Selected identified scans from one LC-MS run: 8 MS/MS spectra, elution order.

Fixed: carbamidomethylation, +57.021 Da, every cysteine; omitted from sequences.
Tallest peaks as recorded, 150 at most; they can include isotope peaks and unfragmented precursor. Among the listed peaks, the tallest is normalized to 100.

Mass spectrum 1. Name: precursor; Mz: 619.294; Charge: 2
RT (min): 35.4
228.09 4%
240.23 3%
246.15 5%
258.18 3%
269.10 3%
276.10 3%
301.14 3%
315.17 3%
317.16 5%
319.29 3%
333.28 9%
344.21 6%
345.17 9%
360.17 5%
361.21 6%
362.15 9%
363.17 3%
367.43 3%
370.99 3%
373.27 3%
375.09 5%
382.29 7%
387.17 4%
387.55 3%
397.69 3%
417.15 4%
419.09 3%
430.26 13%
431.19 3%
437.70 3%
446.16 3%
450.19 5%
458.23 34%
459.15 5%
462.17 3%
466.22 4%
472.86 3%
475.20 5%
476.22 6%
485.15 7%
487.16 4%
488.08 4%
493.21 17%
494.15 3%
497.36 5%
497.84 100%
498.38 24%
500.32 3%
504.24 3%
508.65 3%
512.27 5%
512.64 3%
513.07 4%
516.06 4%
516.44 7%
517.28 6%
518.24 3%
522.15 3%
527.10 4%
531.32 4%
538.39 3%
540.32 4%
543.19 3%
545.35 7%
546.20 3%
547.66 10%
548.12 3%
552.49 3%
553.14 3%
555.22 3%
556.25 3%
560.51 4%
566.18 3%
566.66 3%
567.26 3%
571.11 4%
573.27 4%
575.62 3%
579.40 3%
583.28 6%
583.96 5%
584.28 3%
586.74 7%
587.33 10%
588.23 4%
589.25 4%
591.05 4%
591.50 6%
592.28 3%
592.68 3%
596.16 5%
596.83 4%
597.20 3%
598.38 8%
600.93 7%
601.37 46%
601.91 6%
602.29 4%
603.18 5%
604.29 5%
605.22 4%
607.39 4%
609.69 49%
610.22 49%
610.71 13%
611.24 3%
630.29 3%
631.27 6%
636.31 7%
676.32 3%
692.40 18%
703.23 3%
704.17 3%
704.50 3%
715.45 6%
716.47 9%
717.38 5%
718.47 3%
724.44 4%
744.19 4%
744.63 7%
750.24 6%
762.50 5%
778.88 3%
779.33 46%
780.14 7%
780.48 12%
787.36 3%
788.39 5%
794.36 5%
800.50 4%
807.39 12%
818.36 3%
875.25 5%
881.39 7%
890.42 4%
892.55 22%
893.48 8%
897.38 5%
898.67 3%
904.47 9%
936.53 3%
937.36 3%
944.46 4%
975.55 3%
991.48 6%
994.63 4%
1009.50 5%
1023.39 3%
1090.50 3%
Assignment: AAAMLSAQCSAR as its M+1 isotope
Match confidence: 99%
Theoretical neutral mass: 1235.5751 Da; Matched intensity: 28%; Organism: Prymnesium parvum
Marked peaks:
246.15,y2
333.28,y3
493.21,y4
692.40,y6
779.33,y7
892.55,y8
547.66,y10²⁺
345.17,b4
458.23,b5
545.35,b6
904.47,b9
991.48,b10
598.38,b7-H2O
317.16,a4
430.26,a5
609.69,precursor-H2O²⁺
459.15,b5 13C
494.15,y4 13C
546.20,b6 13C
780.14,y7 13C
893.48,y8 13C

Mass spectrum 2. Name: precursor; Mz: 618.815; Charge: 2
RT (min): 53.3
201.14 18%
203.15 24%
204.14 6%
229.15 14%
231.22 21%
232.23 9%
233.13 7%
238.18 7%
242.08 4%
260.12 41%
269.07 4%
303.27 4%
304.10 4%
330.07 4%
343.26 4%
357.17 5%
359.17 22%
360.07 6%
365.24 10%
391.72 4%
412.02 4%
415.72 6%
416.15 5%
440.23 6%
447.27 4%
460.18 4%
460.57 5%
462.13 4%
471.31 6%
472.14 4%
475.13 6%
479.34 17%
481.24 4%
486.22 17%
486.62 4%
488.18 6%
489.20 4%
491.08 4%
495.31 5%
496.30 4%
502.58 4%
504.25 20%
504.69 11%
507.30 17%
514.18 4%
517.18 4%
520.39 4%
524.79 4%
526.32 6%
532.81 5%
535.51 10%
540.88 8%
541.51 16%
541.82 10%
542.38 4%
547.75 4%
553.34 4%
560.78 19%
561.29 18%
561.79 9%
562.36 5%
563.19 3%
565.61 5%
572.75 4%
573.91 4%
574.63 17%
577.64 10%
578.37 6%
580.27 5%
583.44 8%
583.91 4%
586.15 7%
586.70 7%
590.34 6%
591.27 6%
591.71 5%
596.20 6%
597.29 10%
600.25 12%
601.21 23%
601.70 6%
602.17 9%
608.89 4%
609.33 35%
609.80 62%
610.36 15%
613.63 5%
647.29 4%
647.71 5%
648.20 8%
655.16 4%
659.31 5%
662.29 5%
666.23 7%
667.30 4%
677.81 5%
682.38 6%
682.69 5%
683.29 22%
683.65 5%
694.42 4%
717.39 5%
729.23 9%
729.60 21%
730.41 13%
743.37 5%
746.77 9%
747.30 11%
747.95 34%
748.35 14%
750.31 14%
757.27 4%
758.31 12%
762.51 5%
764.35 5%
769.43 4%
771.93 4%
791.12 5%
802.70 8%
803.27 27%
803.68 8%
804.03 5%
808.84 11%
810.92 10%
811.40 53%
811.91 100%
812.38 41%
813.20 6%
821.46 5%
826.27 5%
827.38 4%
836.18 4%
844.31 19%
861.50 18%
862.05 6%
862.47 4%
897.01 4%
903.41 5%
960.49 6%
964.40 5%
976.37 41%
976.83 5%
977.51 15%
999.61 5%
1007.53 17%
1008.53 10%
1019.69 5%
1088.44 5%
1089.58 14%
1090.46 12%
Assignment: DLYDSRPELK as its M+1 isotope
Match confidence: 99%
Theoretical neutral mass: 1234.6194 Da; Matched intensity: 23%; Organism: Prymnesium parvum
Marked peaks:
260.12,y2
486.22,y4
729.23,y6
365.24,y6²⁺
844.31,y7
1007.53,y8
504.25,y8²⁺
560.78,y9²⁺
229.15,b2
507.30,b4
750.31,b6
976.37,b8
1089.58,b9
242.08,y2-H2O
201.14,a2
609.80,precursor-H2O²⁺
1008.53,y8 13C
1090.46,b9 13C

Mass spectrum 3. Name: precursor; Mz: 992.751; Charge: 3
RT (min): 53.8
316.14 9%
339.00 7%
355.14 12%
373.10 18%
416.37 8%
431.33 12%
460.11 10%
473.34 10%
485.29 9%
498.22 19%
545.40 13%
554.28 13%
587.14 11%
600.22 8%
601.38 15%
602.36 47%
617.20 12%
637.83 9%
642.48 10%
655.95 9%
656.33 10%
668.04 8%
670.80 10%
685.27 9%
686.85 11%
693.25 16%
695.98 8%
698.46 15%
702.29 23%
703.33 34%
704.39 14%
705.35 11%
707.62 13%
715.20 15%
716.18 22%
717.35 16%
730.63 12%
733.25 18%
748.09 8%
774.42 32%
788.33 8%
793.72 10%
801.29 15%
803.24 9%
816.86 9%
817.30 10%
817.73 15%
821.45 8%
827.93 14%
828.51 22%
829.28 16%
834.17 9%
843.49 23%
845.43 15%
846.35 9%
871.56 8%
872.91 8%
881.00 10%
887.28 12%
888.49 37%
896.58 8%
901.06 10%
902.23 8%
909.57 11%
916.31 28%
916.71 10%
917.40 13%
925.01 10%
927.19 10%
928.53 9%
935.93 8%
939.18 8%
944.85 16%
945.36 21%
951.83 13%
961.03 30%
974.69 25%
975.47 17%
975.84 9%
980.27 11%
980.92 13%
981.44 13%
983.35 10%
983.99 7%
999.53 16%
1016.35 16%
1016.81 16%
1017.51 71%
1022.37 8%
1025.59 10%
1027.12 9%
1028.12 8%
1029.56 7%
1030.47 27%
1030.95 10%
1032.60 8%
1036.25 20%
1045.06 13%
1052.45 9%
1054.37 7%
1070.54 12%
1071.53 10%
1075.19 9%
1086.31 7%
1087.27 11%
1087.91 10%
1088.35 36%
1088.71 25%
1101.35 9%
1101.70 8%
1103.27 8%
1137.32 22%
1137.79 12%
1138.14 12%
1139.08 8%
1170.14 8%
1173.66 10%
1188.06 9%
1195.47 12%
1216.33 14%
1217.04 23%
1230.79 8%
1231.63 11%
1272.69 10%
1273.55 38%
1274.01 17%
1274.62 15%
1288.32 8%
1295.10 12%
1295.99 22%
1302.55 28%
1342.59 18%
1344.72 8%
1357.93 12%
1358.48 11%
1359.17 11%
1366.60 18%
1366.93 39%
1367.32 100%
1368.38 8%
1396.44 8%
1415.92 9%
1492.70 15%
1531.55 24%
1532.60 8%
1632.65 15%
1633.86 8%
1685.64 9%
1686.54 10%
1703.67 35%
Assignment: EADAEAEAEGKADDETAGQAENATGN(deam)GEPK
Match confidence: 95%
Theoretical neutral mass: 2975.2388 Da; Matched intensity: 35%; Organism: Prymnesium parvum
Marked peaks:
373.10,y3
545.40,y5
602.36,y6
703.33,y7
774.42,y8
888.49,y9
1017.51,y10
1088.35,y11
1273.55,y13
1344.72,y14
845.43,y17²⁺
1030.95,y21²⁺
1195.47,y24²⁺
316.14,b3
716.18,b7
916.31,b9
1101.35,b11
1531.55,b15
1632.65,b16
816.86,b16²⁺
1703.67,b17
881.00,b18²⁺
944.85,b19²⁺
1045.06,b21²⁺
1137.79,b23²⁺
1188.06,b24²⁺
1274.01,b26²⁺
1302.55,b27²⁺
1367.32,b28²⁺
498.22,b5-H2O
587.14,b6 or b12²⁺
704.39,y7 13C
1532.60,b15 13C

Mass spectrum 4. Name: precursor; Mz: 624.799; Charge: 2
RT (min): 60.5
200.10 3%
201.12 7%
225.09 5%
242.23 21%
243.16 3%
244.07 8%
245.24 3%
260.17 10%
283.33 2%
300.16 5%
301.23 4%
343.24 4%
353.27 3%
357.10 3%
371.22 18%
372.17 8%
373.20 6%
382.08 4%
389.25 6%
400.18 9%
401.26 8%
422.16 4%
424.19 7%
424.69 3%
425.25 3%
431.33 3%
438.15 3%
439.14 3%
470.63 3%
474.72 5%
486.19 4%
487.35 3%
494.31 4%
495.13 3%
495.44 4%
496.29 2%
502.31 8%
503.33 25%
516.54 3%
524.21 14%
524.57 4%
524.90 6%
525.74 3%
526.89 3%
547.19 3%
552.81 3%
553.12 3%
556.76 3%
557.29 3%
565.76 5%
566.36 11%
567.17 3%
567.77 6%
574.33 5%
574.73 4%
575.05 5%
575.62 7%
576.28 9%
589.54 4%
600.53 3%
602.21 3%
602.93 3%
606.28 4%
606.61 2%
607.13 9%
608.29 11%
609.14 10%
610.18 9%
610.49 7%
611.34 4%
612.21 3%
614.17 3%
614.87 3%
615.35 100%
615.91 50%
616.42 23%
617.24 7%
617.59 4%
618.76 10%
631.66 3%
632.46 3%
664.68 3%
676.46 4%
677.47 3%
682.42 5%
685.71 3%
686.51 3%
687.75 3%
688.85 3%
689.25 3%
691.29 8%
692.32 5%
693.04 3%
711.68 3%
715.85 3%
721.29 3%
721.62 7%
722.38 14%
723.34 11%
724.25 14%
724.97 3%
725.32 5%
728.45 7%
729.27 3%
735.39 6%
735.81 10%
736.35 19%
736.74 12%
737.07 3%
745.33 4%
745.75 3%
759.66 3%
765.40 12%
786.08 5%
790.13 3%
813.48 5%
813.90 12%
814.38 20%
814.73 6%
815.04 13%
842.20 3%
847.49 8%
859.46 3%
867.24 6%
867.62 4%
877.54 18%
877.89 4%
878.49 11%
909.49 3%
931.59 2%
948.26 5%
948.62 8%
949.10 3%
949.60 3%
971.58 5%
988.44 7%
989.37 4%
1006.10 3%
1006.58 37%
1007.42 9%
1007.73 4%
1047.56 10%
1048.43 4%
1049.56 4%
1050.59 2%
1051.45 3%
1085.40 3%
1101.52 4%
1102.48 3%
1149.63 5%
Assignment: QMENELNELK as its M+1 isotope
Match confidence: 95%
Theoretical neutral mass: 1246.5864 Da; Matched intensity: 20%; Organism: Prymnesium parvum
Marked peaks:
616.42,y5
745.33,b6
371.22,b3-H2O
486.19,b4-NH3
242.23,y2-H2O or b2-H2O
260.17,b2 or y2
503.33,y4 or b4
615.35,precursor-H2O²⁺
617.24,y5 13C

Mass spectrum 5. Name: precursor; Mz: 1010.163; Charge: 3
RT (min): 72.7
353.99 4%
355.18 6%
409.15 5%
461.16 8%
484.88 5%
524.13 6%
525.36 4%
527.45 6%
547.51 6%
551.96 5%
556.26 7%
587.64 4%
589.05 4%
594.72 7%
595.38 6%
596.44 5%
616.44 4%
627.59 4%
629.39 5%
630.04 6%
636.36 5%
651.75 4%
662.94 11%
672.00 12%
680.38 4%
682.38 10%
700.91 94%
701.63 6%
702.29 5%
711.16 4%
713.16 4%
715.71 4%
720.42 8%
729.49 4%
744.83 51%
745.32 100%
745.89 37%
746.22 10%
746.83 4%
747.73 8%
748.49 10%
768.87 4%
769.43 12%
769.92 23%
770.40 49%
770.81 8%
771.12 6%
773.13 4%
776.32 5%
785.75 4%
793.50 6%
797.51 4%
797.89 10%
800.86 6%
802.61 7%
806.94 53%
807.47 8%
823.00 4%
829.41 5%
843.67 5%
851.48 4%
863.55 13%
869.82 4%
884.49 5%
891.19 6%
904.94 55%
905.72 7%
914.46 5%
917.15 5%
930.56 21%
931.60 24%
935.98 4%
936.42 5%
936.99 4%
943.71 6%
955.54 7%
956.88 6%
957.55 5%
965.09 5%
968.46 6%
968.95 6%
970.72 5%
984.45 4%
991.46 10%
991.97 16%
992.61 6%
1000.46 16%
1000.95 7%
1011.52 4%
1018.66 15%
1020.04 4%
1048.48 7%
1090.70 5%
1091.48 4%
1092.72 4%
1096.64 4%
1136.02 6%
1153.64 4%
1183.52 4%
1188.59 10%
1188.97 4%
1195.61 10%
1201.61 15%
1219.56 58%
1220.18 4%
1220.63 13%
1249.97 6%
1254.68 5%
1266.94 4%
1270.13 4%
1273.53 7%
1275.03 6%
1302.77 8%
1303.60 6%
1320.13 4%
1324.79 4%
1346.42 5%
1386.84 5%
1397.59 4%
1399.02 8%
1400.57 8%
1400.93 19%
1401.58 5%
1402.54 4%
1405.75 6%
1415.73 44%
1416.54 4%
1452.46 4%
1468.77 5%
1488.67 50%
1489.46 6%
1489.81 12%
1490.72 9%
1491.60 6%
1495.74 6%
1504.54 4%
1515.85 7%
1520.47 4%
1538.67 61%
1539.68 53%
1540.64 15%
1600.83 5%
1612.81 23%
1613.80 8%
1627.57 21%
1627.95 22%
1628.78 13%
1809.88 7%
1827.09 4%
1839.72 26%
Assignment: GYPSQGDAKDTVPVPDPDGLSGVKGEAGSVK as its M+1 isotope
Match confidence: 90%
Theoretical neutral mass: 3026.4833 Da; Matched intensity: 27%; Organism: Prymnesium parvum
Marked peaks:
931.60,y10
1018.66,y11
1188.59,y13
1400.93,y15
700.91,y15²⁺
1515.85,y16
1612.81,y17
806.94,y17²⁺
904.94,y19²⁺
776.32,b8
1415.73,b14
1627.95,b16
1839.72,b18
629.39,y7-H2O
1000.46,y11-H2O
797.89,y17-H2O²⁺
1201.61,b12-H2O
1416.54,b14 13C
1613.80,y17 13C
1628.78,b16 13C

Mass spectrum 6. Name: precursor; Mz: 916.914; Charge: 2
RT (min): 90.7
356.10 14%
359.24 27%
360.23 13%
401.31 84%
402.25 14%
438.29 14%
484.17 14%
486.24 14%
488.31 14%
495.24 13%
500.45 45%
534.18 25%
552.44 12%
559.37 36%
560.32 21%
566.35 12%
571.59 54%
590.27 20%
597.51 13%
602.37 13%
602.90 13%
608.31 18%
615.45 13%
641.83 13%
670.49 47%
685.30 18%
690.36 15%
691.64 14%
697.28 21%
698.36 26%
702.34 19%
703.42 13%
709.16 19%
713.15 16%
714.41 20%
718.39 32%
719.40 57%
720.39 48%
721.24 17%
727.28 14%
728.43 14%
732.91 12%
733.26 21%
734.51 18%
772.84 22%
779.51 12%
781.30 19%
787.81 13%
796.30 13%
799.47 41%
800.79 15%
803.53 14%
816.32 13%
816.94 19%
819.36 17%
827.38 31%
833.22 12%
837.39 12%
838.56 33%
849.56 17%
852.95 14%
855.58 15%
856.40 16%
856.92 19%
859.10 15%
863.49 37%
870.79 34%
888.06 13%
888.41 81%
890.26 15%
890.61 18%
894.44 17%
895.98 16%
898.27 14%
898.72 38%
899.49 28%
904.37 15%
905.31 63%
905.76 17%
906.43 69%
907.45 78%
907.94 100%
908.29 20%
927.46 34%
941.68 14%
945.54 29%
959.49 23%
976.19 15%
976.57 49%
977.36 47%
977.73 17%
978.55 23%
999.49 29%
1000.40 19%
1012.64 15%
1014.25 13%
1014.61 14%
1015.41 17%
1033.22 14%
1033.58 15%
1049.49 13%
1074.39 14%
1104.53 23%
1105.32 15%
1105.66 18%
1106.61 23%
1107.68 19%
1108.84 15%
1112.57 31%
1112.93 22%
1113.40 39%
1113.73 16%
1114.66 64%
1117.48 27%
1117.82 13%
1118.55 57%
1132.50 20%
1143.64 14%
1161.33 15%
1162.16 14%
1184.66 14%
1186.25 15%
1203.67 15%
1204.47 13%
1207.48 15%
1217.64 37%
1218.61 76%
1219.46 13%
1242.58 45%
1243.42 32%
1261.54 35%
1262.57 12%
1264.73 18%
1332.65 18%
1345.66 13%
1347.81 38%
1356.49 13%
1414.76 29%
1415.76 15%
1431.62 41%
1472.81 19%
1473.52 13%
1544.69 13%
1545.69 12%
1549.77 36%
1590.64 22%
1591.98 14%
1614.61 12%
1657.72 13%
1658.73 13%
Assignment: AEGCGDGADEAEVAVLLR as its M+1 isotope
Match confidence: 90%
Theoretical neutral mass: 1830.8418 Da; Matched intensity: 21%; Organism: Prymnesium parvum
Marked peaks:
401.31,y3
571.59,y5
670.49,y6
799.47,y7
1114.66,y10
1242.58,y12
1414.76,y14
590.27,b6
718.39,b8
833.22,b9
1261.54,b13
1431.62,b15
1544.69,b16
1657.72,b17
1015.41,b11-H2O
500.45,y4 or y9²⁺
907.45,precursor-H2O²⁺
402.25,y3 13C
1243.42,y12 13C
1262.57,b13 13C
1415.76,y14 13C
1545.69,b16 13C
1658.73,b17 13C

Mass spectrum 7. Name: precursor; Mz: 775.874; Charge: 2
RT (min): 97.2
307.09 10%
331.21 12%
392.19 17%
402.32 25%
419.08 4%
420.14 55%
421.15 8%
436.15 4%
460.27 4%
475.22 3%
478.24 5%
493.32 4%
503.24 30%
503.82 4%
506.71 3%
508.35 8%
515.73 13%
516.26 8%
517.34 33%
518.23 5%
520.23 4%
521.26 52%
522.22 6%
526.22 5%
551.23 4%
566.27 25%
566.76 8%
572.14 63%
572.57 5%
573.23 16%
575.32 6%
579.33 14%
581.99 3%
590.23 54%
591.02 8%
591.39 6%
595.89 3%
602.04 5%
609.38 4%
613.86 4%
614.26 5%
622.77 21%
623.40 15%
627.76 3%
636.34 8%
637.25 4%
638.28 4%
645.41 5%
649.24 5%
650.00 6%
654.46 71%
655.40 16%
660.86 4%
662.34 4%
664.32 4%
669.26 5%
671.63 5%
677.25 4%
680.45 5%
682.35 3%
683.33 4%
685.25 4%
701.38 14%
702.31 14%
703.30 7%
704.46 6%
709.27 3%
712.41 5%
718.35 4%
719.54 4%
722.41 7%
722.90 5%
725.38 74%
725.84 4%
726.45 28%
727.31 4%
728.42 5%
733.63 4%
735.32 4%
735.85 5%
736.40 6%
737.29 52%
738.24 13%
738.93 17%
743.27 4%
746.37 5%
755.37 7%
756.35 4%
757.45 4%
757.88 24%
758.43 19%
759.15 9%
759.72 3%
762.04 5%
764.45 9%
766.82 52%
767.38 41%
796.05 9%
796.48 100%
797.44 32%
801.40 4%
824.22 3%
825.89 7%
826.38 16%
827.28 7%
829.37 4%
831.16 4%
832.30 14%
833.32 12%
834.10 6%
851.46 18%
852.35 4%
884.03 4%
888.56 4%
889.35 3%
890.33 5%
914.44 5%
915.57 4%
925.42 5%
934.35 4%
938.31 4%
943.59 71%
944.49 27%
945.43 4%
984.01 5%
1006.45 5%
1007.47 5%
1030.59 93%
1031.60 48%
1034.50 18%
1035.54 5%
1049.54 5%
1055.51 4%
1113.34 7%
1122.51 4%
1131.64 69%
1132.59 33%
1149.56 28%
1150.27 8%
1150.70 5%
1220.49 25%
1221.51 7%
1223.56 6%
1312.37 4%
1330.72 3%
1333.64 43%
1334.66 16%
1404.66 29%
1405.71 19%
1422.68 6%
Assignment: (fo)-YDLTSFAAHDALAK
Match confidence: 85%
Competing matches: something unlisted (confidence 15%)
Theoretical neutral mass: 1549.7413 Da; Matched intensity: 63%; Organism: Prymnesium parvum
Marked peaks:
331.21,y3
402.32,y4
517.34,y5
654.46,y6
725.38,y7
796.48,y8
943.59,y9
1030.59,y10
515.73,y10²⁺
1131.64,y11
307.09,b2
420.14,b3
521.26,b4
755.37,b6
826.38,b7
1034.50,b9
1149.56,b10
1220.49,b11
1333.64,b12
1404.66,b13
636.34,y6-H2O
503.24,b4-H2O
590.23,b5-H2O
737.29,b6-H2O
392.19,a3
493.32,a4
566.27,y11²⁺ or b10-H2O²⁺
766.82,precursor-H2O²⁺
421.15,b3 13C
518.23,y5 13C
522.22,b4 13C
637.25,y6-H2O 13C
655.40,y6 13C
738.24,b6-H2O 13C
756.35,b6 13C
797.44,y8 13C
827.28,b7 13C
944.49,y9 13C
1031.60,y10 13C
1035.54,b9 13C
1132.59,y11 13C
1221.51,b11 13C
1334.66,b12 13C
1405.71,b13 13C

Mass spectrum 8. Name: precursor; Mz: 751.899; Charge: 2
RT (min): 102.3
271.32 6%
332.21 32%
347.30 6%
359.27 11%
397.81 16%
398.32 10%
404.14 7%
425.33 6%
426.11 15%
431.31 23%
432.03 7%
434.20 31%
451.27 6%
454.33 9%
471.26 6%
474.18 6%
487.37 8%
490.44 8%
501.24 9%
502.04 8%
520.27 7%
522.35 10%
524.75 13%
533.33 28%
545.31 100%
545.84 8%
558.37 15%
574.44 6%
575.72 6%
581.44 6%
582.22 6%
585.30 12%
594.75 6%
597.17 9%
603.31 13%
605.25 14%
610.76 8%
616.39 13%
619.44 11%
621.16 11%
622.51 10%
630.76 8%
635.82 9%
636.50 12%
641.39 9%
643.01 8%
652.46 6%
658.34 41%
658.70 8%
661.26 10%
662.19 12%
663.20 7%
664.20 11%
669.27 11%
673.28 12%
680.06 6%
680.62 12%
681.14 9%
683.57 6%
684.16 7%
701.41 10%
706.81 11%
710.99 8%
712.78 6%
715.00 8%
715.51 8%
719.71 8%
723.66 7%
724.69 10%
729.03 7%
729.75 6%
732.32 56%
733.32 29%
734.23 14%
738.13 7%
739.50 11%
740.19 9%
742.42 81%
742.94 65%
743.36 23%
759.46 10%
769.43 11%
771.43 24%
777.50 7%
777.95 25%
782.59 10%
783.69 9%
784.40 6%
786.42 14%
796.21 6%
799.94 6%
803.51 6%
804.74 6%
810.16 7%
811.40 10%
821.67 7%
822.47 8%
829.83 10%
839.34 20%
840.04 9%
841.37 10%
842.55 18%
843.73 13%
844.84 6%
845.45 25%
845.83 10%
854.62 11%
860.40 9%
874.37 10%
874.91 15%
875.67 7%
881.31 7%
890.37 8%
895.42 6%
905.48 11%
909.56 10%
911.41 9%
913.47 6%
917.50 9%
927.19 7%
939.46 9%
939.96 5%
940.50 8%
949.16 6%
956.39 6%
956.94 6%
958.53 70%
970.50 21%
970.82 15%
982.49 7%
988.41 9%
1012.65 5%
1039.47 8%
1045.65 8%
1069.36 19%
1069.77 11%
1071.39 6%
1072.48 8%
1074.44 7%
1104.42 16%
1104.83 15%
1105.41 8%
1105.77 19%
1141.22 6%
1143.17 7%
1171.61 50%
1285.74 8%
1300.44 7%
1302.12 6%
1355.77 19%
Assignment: (fo)-QGGYVQALINVNAK
Match confidence: 90%
Theoretical neutral mass: 1501.7889 Da; Matched intensity: 35%; Organism: Prymnesium parvum
Marked peaks:
332.21,y3
431.31,y4
545.31,y5
658.34,y6
771.43,y7
842.55,y8
970.50,y9
1069.77,y10
434.20,b4
533.33,b5
661.26,b6
732.32,b7
845.45,b8
958.53,b9
1072.48,b10
1171.61,b11
1285.74,b12
641.39,y6-NH3
742.42,precursor-H2O²⁺
733.32,b7 13C

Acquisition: Sample: Prymnesium parvum. The peptides come from proteins digested with trypsin. The peptide ions were fragmented by CID; the mass spectrometer was Orbitrap Fusion. MS2 resolution: low (0.5 m/z tolerance).